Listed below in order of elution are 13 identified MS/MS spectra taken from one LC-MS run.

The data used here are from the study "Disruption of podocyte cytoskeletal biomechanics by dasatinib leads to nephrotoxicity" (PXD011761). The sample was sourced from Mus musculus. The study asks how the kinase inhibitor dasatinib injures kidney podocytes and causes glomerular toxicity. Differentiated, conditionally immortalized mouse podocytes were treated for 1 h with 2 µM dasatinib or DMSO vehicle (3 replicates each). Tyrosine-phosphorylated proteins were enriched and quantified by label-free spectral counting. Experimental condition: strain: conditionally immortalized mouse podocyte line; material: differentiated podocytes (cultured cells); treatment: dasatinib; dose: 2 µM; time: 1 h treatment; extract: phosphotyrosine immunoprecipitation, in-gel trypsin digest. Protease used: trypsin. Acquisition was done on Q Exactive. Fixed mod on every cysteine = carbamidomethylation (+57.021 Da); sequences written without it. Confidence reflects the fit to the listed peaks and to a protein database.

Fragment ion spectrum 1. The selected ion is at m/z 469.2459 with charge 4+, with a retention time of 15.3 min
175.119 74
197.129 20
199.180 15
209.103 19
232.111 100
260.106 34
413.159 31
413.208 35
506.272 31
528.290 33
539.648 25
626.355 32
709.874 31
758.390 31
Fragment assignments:
232.111 a2+
175.119 y1+
260.106 b2+
626.355 y4+
758.390 y13++
709.874 y12++
197.129 int(VP)
209.103 int(AH)
Interpretation: CVVPGQAHAQVTWHKR 90%
Molecular formula: C82H128N28O21S
Cleavages seen: 5 of 15
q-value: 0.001
Protein's organism: Mus musculus

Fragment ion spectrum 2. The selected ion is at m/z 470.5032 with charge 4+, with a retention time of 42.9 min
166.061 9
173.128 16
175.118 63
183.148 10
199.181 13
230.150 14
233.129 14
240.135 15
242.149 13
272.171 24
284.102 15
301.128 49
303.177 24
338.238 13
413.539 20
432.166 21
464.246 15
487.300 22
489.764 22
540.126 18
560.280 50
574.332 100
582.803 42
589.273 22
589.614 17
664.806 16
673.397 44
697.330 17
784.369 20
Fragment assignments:
574.332 y5+
175.118 y1+
301.128 b2+
673.397 y6+
272.171 y2+
487.300 y4+
432.166 b3+
230.150 int(TK)
Interpretation: YHMATKPYTIVSSKPR 90%
Molecular formula: C85H135N23O23S
Cleavages seen: 7 of 15
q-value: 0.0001
Protein's organism: Mus musculus

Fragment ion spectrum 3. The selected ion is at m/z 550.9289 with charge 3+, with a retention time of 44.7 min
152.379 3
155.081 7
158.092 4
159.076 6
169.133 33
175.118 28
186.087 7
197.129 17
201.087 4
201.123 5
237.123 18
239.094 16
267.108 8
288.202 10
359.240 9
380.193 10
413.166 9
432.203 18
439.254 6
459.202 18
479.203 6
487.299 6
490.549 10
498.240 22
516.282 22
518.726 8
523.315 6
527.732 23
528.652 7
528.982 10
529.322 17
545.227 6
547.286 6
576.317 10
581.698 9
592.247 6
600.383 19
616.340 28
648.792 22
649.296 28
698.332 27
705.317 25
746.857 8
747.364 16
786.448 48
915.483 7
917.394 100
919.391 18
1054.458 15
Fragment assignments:
917.394 y7+
169.133 int(PV-CO)
175.118 y1+
649.296 y10++ iso1
698.332 y11++
705.317 y5+
527.732 y8++
648.792 y10++
498.240 y12+++
459.202 y7++
432.203 y3+
197.129 int(PV)
1054.458 y8+
380.193 int(LEH)
576.317 int(PVLEH)
746.857 y12++
267.108 int(EH)
518.726 y8-H2O++
155.081 int(GP)
439.254 int(PVLE)
159.076 b2+
592.247 y9++
158.092 y1-NH3+
Interpretation: TGPVLEHPDCLPCR 99%
Molecular formula: C69H111N21O22S2
Cleavages seen: 9 of 13
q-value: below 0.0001
Protein's organism: Mus musculus
Likely also present: GGAEGELQALR (2+, m/z 550.79): b3+ 186.087, y2+ 288.202, y3+ 359.240, y4+ 487.299, y5+ 600.383, y7+ 786.448, y8+ 915.483

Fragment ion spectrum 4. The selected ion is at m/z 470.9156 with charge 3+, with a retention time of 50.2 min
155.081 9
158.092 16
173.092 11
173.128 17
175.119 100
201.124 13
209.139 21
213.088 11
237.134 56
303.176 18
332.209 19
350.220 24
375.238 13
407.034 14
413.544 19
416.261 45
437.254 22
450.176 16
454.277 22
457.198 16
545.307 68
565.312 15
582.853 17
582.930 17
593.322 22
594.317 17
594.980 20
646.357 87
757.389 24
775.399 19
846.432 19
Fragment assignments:
175.119 y1+
646.357 y5+
545.307 y4+
237.134 b2+
416.261 y3+
757.389 y6-H2O+
350.220 b3+
437.254 b4+
209.139 a2+
846.432 y7+
332.209 b3-H2O+
775.399 y6+
303.176 y2+
173.128 int(IS-CO)
158.092 y1-NH3+
565.312 b5+
201.124 int(IS)
Interpretation: HVISQAETELQR 99%
Molecular formula: C59H99N19O21
Cleavages seen: 10 of 11
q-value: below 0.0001
Protein's organism: Mus musculus

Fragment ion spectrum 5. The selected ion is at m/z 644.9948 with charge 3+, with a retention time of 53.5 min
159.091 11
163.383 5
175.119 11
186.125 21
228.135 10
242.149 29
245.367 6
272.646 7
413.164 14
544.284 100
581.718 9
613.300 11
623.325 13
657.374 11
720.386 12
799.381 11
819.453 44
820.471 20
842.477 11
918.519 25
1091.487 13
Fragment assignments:
544.284 y5+
186.125 int(GK)
1091.487 b8+
657.374 y6+
799.381 b6+
159.091 immonium W
175.119 y1+
842.477 y8+
613.300 b5+
272.646 y5++
Interpretation: RVDQNWYEGKIPGTNR 90%
Molecular formula: C84H129N27O26
Cleavages seen: 6 of 15
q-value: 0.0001
Protein's organism: Mus musculus

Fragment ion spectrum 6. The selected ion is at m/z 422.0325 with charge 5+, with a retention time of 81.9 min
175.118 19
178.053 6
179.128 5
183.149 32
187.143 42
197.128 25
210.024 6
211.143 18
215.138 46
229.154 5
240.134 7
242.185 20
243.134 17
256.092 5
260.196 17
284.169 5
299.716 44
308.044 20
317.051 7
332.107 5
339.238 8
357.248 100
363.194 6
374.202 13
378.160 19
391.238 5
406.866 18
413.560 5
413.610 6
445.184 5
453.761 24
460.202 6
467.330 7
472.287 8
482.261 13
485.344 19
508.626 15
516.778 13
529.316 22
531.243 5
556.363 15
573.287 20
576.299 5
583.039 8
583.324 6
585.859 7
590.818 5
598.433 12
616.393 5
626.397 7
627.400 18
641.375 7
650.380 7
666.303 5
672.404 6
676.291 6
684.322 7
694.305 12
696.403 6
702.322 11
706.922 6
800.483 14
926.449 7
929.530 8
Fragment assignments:
357.248 y3+
299.716 y5++
529.316 y9++
242.185 y2-H2O+
485.344 y4+
260.196 y2+
800.483 y7+
694.305 b6+
598.433 y5+
929.530 y8+
339.238 y3-H2O+
585.859 y10++
641.375 y11-H2O++
650.380 y11++
467.330 y4-H2O+
460.202 b8-NH3++
676.291 b6-H2O+
706.922 y12++
179.128 y3++
332.107 int(ESD)
Interpretation: YKDGTELELKESDIKPLK 99%
Molecular formula: C94H156N22O32
Cleavages seen: 10 of 17
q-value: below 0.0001
Protein's organism: Mus musculus

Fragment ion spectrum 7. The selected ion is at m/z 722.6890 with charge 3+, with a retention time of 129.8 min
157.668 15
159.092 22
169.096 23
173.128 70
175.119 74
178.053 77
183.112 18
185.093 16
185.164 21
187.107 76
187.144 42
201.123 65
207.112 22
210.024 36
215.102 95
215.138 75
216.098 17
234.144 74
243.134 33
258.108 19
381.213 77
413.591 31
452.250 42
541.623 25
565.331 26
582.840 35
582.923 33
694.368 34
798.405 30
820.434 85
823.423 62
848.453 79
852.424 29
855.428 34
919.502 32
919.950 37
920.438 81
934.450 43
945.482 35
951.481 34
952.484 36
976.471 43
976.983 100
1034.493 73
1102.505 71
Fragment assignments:
215.102 b2+
381.213 y3+
187.107 a2+
234.144 y2+
1102.505 b9+
823.423 y7+
934.450 y8-NH3+
976.471 y16++
452.250 y4+
919.950 y15++
952.484 y8+ iso1
951.481 y8+
694.368 y6+
855.428 y14++
798.405 y13++
565.331 y5+
Interpretation: VDLENRCQSLQEELAFSK 99%
Molecular formula: C91H148N26O33S
Cleavages seen: 12 of 17
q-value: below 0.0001
Protein's organism: Mus musculus

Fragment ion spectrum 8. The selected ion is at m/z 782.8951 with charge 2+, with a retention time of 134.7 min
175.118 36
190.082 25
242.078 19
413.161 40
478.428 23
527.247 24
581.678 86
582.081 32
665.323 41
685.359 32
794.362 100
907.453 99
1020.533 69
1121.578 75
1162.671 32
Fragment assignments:
794.362 y6+
907.453 y7+
1121.578 y9+
1020.533 y8+
665.323 y5+
175.118 y1+
527.247 b6-H2O+
242.078 b3-H2O+
Interpretation: GSDALTLLEYPETR 90%
Molecular formula: C68H109N17O25
Cleavages seen: 6 of 13
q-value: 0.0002
Protein's organism: Mus musculus

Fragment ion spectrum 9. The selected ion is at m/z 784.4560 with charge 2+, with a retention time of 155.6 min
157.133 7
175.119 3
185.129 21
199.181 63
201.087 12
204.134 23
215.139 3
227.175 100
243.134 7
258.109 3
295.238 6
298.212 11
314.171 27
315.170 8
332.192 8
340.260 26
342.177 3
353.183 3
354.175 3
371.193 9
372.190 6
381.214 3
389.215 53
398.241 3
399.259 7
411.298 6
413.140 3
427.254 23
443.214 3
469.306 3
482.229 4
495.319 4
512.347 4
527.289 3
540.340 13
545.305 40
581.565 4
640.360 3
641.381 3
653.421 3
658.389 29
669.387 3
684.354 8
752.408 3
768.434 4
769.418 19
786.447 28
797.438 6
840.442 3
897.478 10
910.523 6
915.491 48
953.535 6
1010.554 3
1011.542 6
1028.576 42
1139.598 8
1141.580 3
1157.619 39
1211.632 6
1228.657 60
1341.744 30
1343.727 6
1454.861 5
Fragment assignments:
227.175 b2+
199.181 a2+
1028.576 y8+
1341.744 y11+
314.171 int(IAE)
427.254 b4+
540.340 b5+
298.212 b3+
399.259 a4+
1011.542 y8-NH3+
512.347 a5+
669.387 b6+
1010.554 y8-H2O+
443.214 int(AELE)
Interpretation: LIAELERKELEPK 90%
Molecular formula: C70H122N18O22
Cleavages seen: 5 of 12
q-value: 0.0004
Protein's organism: Mus musculus

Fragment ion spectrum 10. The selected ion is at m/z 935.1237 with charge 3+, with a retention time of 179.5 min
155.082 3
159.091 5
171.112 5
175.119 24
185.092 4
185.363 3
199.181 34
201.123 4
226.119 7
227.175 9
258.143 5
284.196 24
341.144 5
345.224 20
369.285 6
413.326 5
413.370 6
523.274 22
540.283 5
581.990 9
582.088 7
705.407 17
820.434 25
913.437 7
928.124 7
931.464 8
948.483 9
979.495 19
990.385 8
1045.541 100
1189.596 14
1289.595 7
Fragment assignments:
1045.541 y9+
199.181 a2+
820.434 y7+
175.119 y1+
284.196 b3+
523.274 y9++
345.224 y3+
705.407 y6+
1189.596 y11+
948.483 y8+
227.175 b2+
931.464 y8-NH3+
226.119 int(PQ)
159.091 immonium W
171.112 int(IG)
341.144 int(PQD)
185.092 int(SP)
Interpretation: IIGIFSGHQWVDM(+15.99)NGSPQDFNVAVR 90%
Molecular formula: C125H187N35O37S
Cleavages seen: 9 of 24
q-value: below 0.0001
Protein's organism: Mus musculus

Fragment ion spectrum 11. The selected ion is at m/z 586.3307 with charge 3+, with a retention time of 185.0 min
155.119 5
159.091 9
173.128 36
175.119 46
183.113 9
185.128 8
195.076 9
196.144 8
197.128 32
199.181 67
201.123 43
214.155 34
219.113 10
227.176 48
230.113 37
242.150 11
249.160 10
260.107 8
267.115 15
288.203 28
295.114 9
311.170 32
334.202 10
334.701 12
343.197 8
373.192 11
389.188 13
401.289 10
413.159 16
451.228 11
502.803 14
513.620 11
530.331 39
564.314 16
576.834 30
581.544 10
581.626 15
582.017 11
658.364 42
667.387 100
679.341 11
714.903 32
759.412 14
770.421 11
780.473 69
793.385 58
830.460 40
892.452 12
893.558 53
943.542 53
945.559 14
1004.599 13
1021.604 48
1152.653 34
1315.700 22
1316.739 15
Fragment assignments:
667.387 y5+
780.473 y6+
199.181 int(LL-CO)
893.558 y7+
227.176 int(LL)
1021.604 y8+
175.119 y1+
201.123 b2+
658.364 y10++
530.331 y4+
230.113 int(TQ)
173.128 a2+
1152.653 y9+
214.155 int(QL-CO)
311.170 b3-H2O+
714.903 y11++
576.834 y9++
288.203 y2+
1315.700 y10+
267.115 int(YM-CO)
502.803 y8-NH3++
1004.599 y8-NH3+
770.421 y12-NH3++
242.150 int(QL)
373.192 int(MQL)
401.289 y3+
334.202 y5++
183.113 b2-H2O+
295.114 int(YM)
343.197 int(TQL)
260.107 int(MQ)
Interpretation: VTQLYMQLLHEIIR 99%
Molecular formula: C80H133N21O21S
Cleavages seen: 12 of 13
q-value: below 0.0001

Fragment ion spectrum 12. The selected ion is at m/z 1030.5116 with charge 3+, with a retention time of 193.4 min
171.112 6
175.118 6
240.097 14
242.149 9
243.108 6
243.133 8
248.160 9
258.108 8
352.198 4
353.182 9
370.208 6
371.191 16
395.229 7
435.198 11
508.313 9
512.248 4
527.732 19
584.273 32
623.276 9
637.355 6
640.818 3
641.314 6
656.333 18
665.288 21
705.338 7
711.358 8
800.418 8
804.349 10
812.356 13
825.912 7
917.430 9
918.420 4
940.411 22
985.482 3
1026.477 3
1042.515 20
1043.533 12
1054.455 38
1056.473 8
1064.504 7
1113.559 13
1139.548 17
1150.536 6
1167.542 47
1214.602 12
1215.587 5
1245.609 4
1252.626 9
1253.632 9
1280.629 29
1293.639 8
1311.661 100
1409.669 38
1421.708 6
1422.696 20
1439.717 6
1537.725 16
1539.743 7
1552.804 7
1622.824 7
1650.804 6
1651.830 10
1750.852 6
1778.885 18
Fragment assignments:
1311.661 y12+
1167.542 b9+
1054.455 b8+
1409.669 b11+
584.273 b9++
1280.629 b10+
940.411 b7+
665.288 b5+
1422.696 y13-NH3+
1042.515 y9+
527.732 b8++
656.333 y12++
1778.885 b14+
1139.548 a9+
1537.725 b12+
371.191 int(LEQ)
240.097 int(EQ-H2O)
812.356 b6+
1113.559 y10+
1214.602 y11+
435.198 b3+
1253.632 a10+ iso1
242.149 int(QL)
1252.626 a10+
508.313 y4+
248.160 y2+
353.182 int(LEQ-H2O)
243.133 int(LE)
258.108 int(EQ)
1293.639 y12-H2O+
711.358 y13-H2O++
800.418 y6+
705.338 b11++
825.912 b13++
395.229 y3+
1622.824 a13+
1552.804 y14+
637.355 y5+
1650.804 b13+
243.108 int(QN)
1439.717 y13+
370.208 int(QLQ)
512.248 int(PTAGNA)
640.818 b10++
Interpretation: RYDTEFQNLLEQLQPTAGNAYELFTK 99%
Molecular formula: C139H209N35O45
Cleavages seen: 19 of 25
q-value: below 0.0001
Protein's organism: Mus musculus

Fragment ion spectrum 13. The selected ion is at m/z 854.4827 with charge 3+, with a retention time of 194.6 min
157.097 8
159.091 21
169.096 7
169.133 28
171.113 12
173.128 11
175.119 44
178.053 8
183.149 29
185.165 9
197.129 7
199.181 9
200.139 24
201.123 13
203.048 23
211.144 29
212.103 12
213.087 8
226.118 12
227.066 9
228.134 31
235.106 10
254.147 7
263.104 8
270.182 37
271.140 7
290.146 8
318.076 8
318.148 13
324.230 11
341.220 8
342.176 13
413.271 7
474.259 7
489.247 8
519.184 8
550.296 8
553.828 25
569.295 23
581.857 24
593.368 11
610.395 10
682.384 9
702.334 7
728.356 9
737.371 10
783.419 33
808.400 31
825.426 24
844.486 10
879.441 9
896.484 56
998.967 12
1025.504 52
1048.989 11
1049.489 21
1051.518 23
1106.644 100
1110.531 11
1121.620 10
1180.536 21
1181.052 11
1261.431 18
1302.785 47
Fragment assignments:
1106.644 y10+
1302.785 y12+
270.182 b3+
783.419 y7+
553.828 y10++
569.295 y5+
318.148 int(GM(+15.99)L)
324.230 int(PLL)
593.368 b6-NH3+
610.395 b6+
682.384 y6+
157.097 b2+
341.220 int(ILN)
Interpretation: GVILNISSASGM(+15.99)LPVPLLTIYSATK 90%
Molecular formula: C116H197N27O35S
Cleavages seen: 8 of 24
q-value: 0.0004
Protein's organism: Mus musculus